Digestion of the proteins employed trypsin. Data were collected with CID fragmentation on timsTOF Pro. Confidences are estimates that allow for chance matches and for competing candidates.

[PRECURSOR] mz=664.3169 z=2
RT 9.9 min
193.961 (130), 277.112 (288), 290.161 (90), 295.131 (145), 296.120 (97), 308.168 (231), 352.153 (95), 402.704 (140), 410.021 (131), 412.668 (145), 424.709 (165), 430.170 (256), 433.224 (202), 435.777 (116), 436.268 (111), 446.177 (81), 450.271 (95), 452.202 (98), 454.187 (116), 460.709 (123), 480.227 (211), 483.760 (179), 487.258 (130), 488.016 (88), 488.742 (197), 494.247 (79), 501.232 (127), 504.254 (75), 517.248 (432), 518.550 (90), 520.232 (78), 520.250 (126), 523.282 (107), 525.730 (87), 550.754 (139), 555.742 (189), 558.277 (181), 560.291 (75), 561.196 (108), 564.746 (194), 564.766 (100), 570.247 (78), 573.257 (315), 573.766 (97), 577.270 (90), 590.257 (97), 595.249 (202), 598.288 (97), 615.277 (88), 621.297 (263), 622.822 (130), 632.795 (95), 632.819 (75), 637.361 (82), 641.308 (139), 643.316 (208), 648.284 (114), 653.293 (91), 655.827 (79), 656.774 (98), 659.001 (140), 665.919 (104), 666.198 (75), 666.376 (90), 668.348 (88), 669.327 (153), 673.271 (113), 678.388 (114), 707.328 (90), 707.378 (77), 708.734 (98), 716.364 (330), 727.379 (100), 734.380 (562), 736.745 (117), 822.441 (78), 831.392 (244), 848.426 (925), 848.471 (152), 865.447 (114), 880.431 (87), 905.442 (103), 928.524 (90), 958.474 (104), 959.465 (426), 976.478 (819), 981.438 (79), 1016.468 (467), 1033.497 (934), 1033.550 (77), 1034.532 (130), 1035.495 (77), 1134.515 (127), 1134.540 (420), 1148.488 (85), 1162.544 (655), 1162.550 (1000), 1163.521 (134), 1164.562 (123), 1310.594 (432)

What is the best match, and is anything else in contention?
1. LGHPDTLNQGEF (confidence 99%)

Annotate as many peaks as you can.
  277.112 y2-H2O+
  290.161 b3-H2O+
  295.131 y2+
  308.168 b3+
  352.153 y3+
  424.709 b8++
  480.227 b9-NH3++
  488.742 b9++
  517.248 b10++
  520.250 b5+
  570.247 y10-H2O++
  573.257 b11-NH3++
  621.297 b6+
  707.328 y6+
  716.364 b7-H2O+
  734.380 b7+
  831.392 b8-NH3+
  848.426 b8+
  958.474 b9-H2O+
  959.465 b9-NH3+
  976.478 b9+
  1016.468 b10-NH3+
  1033.497 b10+
  1134.540 a11+
  1162.550 b11+

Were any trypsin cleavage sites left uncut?
The peptide contains none.

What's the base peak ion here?
Assignment for m/z 1162.550: b11+, i.e. the first 11 residues (LGHPDTLNQGE), charge 1+.

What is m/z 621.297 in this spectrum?
The signal at m/z 621.297 corresponds to b6+, namely the first 6 residues (LGHPDT), charge 1+.